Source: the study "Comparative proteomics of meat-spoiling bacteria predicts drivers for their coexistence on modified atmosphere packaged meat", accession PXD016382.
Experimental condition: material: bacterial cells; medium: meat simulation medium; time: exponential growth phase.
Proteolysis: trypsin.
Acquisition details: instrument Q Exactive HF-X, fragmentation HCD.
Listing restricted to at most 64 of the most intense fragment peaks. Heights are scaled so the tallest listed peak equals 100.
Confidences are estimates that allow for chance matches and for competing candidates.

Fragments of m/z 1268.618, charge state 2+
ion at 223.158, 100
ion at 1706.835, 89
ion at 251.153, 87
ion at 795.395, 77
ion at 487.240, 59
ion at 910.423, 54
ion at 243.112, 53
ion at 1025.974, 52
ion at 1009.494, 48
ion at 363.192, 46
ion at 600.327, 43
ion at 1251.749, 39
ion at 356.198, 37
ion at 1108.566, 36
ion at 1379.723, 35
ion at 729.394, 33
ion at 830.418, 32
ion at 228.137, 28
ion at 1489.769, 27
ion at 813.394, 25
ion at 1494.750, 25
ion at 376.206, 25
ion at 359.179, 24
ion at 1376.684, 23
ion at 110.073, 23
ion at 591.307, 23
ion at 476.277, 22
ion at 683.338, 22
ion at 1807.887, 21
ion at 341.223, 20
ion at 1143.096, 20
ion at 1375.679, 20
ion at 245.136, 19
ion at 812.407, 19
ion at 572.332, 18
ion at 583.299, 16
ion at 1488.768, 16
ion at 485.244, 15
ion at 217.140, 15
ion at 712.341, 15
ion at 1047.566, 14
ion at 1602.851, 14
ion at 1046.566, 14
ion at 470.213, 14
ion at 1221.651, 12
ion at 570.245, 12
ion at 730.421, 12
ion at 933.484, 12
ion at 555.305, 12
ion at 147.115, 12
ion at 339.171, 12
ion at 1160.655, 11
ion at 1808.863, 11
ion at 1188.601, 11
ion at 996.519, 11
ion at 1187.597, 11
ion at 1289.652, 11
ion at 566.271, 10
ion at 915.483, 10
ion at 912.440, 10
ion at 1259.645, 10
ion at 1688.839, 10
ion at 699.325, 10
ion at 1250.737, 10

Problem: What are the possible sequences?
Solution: MLNQLETPDN(+0.98)GTIVVDGFDISEK, secure

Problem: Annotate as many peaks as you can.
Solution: y1 at 147.12; a2 at 217.14; internal LN at 228.14; internal NQ at 243.11; b2 at 245.14; internal LNQ at 356.20; b3 at 359.18; y3 at 363.19; b4-NH3 at 470.21; y4 at 476.28; internal NQLE at 485.24; b4 at 487.24; a5 at 572.33; b5-NH3 at 583.30; y5 at 591.31; b5 at 600.33; b6-NH3 at 712.34; y7 at 795.40; b7-H2O at 812.41; b7-NH3 at 813.39; b7 at 830.42; y8 at 910.42; y9 at 1009.49; y10 at 1108.57; y11 at 1221.65; y13 at 1379.72; y14 at 1494.75; y16 at 1706.84; y17 at 1807.89

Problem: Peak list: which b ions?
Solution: b2, b3, b4, b5 and b7.

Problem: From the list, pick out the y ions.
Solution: y1, y3, y4, y5, y7, y8, y9, y10, y11, y13, y14, y16 and y17.